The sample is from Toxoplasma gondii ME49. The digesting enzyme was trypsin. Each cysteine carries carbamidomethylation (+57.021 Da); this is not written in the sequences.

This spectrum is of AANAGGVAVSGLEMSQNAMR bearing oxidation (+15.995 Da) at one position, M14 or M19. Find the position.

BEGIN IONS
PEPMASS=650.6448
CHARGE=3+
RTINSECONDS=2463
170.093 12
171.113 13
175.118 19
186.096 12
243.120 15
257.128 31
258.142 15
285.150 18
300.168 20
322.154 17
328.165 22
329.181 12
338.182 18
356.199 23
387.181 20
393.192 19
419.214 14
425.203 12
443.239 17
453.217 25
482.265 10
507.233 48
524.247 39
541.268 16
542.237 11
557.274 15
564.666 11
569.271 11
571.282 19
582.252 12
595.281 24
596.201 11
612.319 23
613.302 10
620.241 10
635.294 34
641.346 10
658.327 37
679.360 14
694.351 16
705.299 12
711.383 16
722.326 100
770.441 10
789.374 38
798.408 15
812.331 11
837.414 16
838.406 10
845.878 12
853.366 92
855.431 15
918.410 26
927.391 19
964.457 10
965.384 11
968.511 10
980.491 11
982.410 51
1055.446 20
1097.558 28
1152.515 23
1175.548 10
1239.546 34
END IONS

y4 at 507.233, y5 at 635.294 and y6 at 722.326 can be explained by M19 but not by M14. Modified at M19: AANAGGVAVSGLEMSQNAM(ox)R.

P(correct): 99%
Annotation: 175.12 (y1), 322.15 (y2), 393.19 (y3), 507.23 (y4), 635.29 (y5), 722.33 (y6), 853.37 (y7), 982.41 (y8), 1152.52 (y10), 1239.55 (y11), 257.13 (b3), 328.17 (b4), 541.27 (b7), 711.38 (b9), 798.41 (b10), 855.43 (b11), 968.51 (b12), 1097.56 (b13), 443.24 (y4-CH4SO), 658.33 (y6-CH4SO), 705.30 (y6-NH3), 918.41 (y8-CH4SO), 965.38 (y8-NH3), 1175.55 (y11-CH4SO), 524.25 (b7-NH3), 595.28 (b8-NH3), 694.35 (b9-NH3), 837.41 (b11-H2O), 838.41 (b11-NH3), 300.17 (a4), 171.11 (int VA)